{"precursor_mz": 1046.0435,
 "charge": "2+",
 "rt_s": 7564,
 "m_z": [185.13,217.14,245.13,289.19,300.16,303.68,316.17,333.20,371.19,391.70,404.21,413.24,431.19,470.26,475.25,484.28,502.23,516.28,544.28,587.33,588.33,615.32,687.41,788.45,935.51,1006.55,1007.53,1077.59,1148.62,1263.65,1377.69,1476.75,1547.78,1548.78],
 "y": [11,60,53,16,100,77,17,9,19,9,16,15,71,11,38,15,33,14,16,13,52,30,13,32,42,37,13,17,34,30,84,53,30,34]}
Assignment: MLADLAVNDAAAFTVLADAAK (0.99)
Mods: none | Formula: C92H151N23O30S | Precursor error: +0.3 ppm | Cleavages seen: 17 of 20 | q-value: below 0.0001 | Protein match: Large ribosomal subunit protein bL20 (rplT, Q8DV20) | Location: 94-114 | Measured neutral mass: 2090.072 Da | Residues whose order the peaks leave open: M1-L2, A19-K21
Fragment ions:
y_3 +AAK 289.19
y_4 +D 404.21
y_5 +A 475.25
y_6 +L 588.33
y_7 +V 687.41
y_8 +T 788.45
y_9 +F 935.51
y_10 +A 1006.55
y_11 +A 1077.59
y_12 +A 1148.62
y_13 +D 1263.65
y_14 +N 1377.69
y_15 +V 1476.75
y_16 +A 1547.78
b_2 +ML 245.13
b_3 +A 316.17
b_4 +D 431.19
b_5 +L 544.28
b_6 +A 615.32
a_2 217.14
a_5 516.28
internal LA 185.13
internal LAD 300.16
internal ADLA 371.19
internal LADL 413.24
y_16 iso1 1548.78

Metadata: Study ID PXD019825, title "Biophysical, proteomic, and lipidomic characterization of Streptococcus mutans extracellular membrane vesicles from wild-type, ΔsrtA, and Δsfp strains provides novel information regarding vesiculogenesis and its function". Sampled organism(s): Streptococcus mutans serotype C. For digestion, trypsin was used. MS used: Q Exactive HF.